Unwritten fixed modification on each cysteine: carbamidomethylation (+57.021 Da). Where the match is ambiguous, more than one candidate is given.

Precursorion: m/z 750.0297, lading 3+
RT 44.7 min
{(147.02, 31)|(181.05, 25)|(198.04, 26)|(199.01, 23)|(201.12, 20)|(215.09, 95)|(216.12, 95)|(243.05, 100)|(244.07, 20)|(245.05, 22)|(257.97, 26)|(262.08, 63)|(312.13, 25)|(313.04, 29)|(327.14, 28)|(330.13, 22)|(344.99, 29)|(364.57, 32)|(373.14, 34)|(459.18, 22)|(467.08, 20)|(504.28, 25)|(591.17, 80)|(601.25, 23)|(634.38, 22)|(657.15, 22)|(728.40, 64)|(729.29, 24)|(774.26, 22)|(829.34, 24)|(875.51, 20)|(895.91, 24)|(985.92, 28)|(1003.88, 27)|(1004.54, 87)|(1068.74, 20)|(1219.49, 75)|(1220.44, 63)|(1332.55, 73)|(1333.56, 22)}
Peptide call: IESQENSKLSQEFHSLEDK (almost certain, 99%)
Mods: none
Monoisotopic mass: 2247.0655 Da
Share of listed intensity explained: 71%
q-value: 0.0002
Neutral mass: 2247.067 Da
Order not fixed by the main ion series: I1-E2, E5-N6, S7-K8, S10-Q11, L16-E17
Peaks accounted for:
{(147.02, 31) y1|(181.05, 25) n/a|(198.04, 26) n/a|(199.01, 23) n/a|(201.12, 20) n/a|(215.09, 95) a2|(216.12, 95) n/a|(243.05, 100) b2|(244.07, 20) n/a|(245.05, 22) y2-NH3|(257.97, 26) n/a|(262.08, 63) y2|(312.13, 25) b3-H2O|(313.04, 29) b3-NH3|(327.14, 28) n/a|(330.13, 22) b3|(344.99, 29) n/a|(364.57, 32) y6 2+|(373.14, 34) n/a|(459.18, 22) b8 2+|(467.08, 20) n/a|(504.28, 25) y4|(591.17, 80) y5|(601.25, 23) y10-H2O 2+|(634.38, 22) n/a|(657.15, 22) n/a|(728.40, 64) y6|(729.29, 24) y6 iso1|(774.26, 22) y13 2+|(829.34, 24) b14 2+|(875.51, 20) y7|(895.91, 24) y15 2+|(985.92, 28) n/a|(1003.88, 27) y17 2+|(1004.54, 87) y8|(1068.74, 20) n/a|(1219.49, 75) y10|(1220.44, 63) y10 iso1|(1332.55, 73) y11|(1333.56, 22) y11 iso1}

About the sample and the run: The proteins had been digested by trypsin. Fragmentation used: HCD. Fragments were measured at unit resolution, so match them within 0.5 m/z.